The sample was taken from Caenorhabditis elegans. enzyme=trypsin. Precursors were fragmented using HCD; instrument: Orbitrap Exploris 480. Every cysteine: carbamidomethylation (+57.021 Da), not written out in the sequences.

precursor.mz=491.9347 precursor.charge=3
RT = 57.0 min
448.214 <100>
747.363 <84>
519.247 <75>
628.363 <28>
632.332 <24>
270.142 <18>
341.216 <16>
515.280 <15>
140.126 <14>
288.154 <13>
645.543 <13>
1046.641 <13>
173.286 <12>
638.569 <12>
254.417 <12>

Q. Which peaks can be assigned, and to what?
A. 448.214 y4; 519.247 y5 +A; 632.332 y6 +L; 747.363 y7 +D; 288.154 b3 +SSI; 515.280 b5 +LN; 628.363 b6 +L; 270.142 b3-H2O; 341.216 internal-ILN

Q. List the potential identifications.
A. SSILNLVDLAGSER
Posterior probability: 0.99
Close rivals: nothing close

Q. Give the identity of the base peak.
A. You are looking at y4 at m/z 448.214, which corresponds to the last 4 residues (GSER), charge 1+.

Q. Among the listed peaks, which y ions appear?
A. y4, y5, y6 and y7.

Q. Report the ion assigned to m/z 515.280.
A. Identity of m/z 515.280: b5 - the first 5 residues (SSILN), charge 1+.

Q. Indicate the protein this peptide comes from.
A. Kinesin motor domain-containing protein (klp-18, G5EBX0), residues 226 to 239 (not unique: other genes encoding it, 2).